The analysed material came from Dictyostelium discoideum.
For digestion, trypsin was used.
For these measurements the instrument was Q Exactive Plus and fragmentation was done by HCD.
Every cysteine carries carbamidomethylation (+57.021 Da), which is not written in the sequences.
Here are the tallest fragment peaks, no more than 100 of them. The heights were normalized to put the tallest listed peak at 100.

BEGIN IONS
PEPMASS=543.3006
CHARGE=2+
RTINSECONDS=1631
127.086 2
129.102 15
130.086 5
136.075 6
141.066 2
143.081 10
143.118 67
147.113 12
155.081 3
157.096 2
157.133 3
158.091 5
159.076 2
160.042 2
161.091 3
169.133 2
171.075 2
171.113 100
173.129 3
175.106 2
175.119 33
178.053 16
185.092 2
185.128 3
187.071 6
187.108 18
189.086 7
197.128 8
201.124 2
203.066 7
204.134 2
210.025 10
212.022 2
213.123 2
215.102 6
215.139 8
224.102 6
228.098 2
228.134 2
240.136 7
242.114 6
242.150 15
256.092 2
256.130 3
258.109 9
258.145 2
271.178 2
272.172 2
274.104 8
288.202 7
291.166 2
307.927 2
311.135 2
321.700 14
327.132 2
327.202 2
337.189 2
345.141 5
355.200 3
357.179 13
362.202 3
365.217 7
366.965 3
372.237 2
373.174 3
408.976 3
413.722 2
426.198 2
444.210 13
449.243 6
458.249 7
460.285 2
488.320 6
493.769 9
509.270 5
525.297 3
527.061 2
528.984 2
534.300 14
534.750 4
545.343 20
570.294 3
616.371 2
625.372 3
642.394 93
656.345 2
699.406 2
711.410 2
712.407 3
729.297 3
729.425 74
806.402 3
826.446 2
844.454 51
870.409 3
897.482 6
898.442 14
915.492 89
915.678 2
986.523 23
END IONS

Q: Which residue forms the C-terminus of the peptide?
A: It is arginine (R).

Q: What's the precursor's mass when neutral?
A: Evaluating 2 × (m/z − 1.00728) gives 1084.587 Da.

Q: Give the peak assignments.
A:
- 175.119: y1 +R
- 288.202: y2 +L
- 488.320: y4 +SI
- 545.343: y5 +G
- 642.394: y6 +P
- 321.700: y6^2
- 729.425: y7 +S
- 365.217: y7^2
- 844.454: y8 +D
- 915.492: y9 +A
- 458.249: y9^2
- 986.523: y10 +A
- 493.769: y10^2
- 171.113: b2 +VA
- 242.150: b3 +A
- 357.179: b4 +D
- 444.210: b5 +S
- 158.091: y1-NH3
- 271.178: y2-NH3
- 625.372: y6-NH3
- 711.410: y7-H2O
- 712.407: y7-NH3
- 826.446: y8-H2O
- 413.722: y8-H2O^2
- 897.482: y9-H2O
- 449.243: y9-H2O^2
- 426.198: b5-H2O
- 143.118: a2
- 534.300: precursor-H2O^2
- 127.086: int PG-CO
- 143.081: int AA
- 155.081: int PG
- 157.096: int SP-CO
- 159.076: int AD-CO
- 173.129: int SI-CO
- 185.092: int SP
- 187.071: int AD
- 201.124: int SI
- 203.066: int DS
- 224.102: int SPG-H2O
- 240.136: int GSI-H2O
- 242.114: int SPG
- 256.092: int ADS-H2O
- 258.109: int AAD
- 258.145: int GSI
- 274.104: int ADS
- 345.141: int AADS
- 355.200: int PGSI

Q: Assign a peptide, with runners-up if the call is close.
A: VAADSPGSILR, 0.99